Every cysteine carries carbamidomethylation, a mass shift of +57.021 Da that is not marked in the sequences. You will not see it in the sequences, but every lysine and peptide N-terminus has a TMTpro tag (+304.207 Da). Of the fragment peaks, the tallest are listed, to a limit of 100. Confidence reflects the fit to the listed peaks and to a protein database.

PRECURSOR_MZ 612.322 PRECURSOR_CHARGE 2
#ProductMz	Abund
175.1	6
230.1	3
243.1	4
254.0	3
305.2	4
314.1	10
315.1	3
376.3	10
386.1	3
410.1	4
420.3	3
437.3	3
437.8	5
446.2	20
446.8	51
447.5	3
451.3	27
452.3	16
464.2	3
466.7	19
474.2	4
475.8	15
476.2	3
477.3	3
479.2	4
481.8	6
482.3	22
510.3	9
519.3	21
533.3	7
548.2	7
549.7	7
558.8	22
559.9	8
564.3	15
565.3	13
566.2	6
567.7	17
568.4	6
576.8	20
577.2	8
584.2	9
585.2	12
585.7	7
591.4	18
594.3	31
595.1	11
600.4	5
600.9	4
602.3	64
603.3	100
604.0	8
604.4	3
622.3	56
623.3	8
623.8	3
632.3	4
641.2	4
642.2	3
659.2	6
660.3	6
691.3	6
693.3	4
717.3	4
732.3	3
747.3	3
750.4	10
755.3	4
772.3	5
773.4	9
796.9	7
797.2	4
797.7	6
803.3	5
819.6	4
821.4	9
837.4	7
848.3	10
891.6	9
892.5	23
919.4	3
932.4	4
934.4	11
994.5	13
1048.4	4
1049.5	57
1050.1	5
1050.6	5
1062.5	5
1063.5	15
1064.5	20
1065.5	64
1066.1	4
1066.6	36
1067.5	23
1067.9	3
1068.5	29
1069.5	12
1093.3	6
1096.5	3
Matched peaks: 175.1: y1, 376.3: b1, 474.2: y4, 479.2: a2, 584.2: y5-H2O, 585.2: y5-NH3, 594.3: a3, 602.3: y5, 603.3: parent-H2O^2+, 622.3: b3, 623.3: b3 iso1, 717.3: y6, 732.3: b4-H2O, 750.4: b4, 821.4: b5, 848.3: y7, 934.4: b6, 1049.5: b7
Putative peptide: AMDQALDR 99%
Formula: C44[13C]7H87N13[15N]2O17S
Explained intensity: 33%
Cleavages seen: 7 of 7
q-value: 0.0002
Protein match: Probable phosphoketolase (KY5_7543c, A0A291QLH4)
Order taken from the database: none

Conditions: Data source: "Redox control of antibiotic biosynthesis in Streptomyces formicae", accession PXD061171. The sample was taken from Streptomyces formicae. Digestion was done with trypsin. Peptides were fragmented with CID and the spectra were recorded on Orbitrap Eclipse. Fragment tolerance: 0.5 m/z.